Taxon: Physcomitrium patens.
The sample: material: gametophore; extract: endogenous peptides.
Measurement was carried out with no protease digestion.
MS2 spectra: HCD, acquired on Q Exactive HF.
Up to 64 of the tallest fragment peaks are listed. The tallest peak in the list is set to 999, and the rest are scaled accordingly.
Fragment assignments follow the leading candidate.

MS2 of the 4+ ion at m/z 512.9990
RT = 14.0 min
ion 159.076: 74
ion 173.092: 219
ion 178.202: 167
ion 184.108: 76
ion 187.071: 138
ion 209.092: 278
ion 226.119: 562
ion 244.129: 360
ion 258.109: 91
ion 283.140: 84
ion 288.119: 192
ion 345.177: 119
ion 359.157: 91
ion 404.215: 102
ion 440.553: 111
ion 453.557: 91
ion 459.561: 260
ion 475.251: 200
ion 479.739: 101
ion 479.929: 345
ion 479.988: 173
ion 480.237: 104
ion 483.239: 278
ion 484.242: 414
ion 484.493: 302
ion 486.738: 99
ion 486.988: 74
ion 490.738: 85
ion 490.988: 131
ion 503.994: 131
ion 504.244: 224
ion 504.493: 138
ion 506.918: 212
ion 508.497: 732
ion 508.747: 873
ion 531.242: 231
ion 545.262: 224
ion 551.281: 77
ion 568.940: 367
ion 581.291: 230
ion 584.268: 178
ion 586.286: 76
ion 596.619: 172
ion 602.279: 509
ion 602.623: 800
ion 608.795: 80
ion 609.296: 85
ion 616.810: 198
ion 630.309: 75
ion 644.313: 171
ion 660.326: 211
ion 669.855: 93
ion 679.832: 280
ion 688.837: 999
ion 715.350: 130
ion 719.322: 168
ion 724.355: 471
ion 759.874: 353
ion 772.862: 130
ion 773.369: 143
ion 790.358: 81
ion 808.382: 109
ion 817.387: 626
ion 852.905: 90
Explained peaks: 404.215 [y4] | 475.251 [y5] | 719.322 [y7] | 790.358 [y8] | 581.291 [y11++] | 616.810 [y12++] | 660.326 [y13++] | 440.553 [y13+++] | 688.837 [y14++] | 459.561 [y14+++] | 724.355 [y15++] | 483.239 [y15+++] | 759.874 [y16++] | 506.918 [y16+++] | 817.387 [y17++] | 545.262 [y17+++] | 852.905 [y18++] | 568.940 [y18+++] | 602.623 [y19+++] | 484.242 [y20++++] | 244.129 [b2] | 345.177 [b3] | 173.092 [b3++] | 531.242 [b5] | 602.279 [b6] | 258.109 [y3-H2O] | 586.286 [y6-H2O] | 679.832 [y14-H2O++] | 715.350 [y15-H2O++] | 808.382 [y17-H2O++] | 226.119 [b2-H2O] | 584.268 [b6-H2O] | 508.497 [p-H2O++++] | 159.076 [int(SA)] | 187.071 [int(AD)] | 288.119 [int(TAD)] | 359.157 [int(TADA)] | 484.493 [y20++++ isotope] | 508.747 [p-H2O++++ isotope]
Interpretation: DKTADAAGSAKDKADEAKDAA, probability 99%
Calculated mass: 2047.9658 Da
Share of listed intensity explained: 78%
Cleavages seen: 14 of 20
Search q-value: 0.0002
Source protein: Uncharacterized protein (LOC112289950, A9SU25)
Species: Physcomitrium patens
Precursor neutral mass: 2047.967 Da
Order not fixed by the main ion series: K11-K13, D15-E16, K18-A21